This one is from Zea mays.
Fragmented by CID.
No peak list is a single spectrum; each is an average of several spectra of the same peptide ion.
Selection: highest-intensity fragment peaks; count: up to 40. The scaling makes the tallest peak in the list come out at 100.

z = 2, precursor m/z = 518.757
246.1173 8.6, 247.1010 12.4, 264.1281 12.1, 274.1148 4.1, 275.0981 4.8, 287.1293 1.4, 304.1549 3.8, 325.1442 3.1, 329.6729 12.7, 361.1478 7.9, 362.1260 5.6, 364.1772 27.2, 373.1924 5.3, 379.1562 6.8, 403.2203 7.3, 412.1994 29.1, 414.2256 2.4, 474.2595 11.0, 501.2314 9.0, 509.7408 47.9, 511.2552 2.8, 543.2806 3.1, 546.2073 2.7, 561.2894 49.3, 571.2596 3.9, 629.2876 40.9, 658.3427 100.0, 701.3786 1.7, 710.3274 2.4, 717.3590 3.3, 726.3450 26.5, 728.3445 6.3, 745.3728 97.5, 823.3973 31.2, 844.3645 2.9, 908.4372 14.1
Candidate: QYSPSAVER (0.99)
PTMs: none; Calculated mass: 1035.4985 Da; Intensity explained: 71%; Bond coverage: 7 of 8; Residues whose order the peaks leave open: E8-R9
Ions assigned:
246.1173 8.6 = n/a, 247.1010 12.4 = n/a, 264.1281 12.1 = a2, 274.1148 4.1 = b2-H2O, 275.0981 4.8 = b2-NH3, 287.1293 1.4 = y2-NH3, 304.1549 3.8 = y2, 325.1442 3.1 = n/a, 329.6729 12.7 = y6^2, 361.1478 7.9 = b3-H2O, 362.1260 5.6 = b3-NH3, 364.1772 27.2 = y7-H2O^2, 373.1924 5.3 = y7^2, 379.1562 6.8 = b3, 403.2203 7.3 = y3, 412.1994 29.1 = n/a, 414.2256 2.4 = n/a, 474.2595 11.0 = y4, 501.2314 9.0 = n/a, 509.7408 47.9 = precursor-H2O^2, 511.2552 2.8 = n/a, 543.2806 3.1 = y5-H2O, 546.2073 2.7 = b5-NH3, 561.2894 49.3 = y5, 571.2596 3.9 = n/a, 629.2876 40.9 = n/a, 658.3427 100.0 = y6, 701.3786 1.7 = n/a, 710.3274 2.4 = n/a, 717.3590 3.3 = n/a, 726.3450 26.5 = n/a, 728.3445 6.3 = y7-NH3, 745.3728 97.5 = y7, 823.3973 31.2 = n/a, 844.3645 2.9 = b8-H2O, 908.4372 14.1 = y8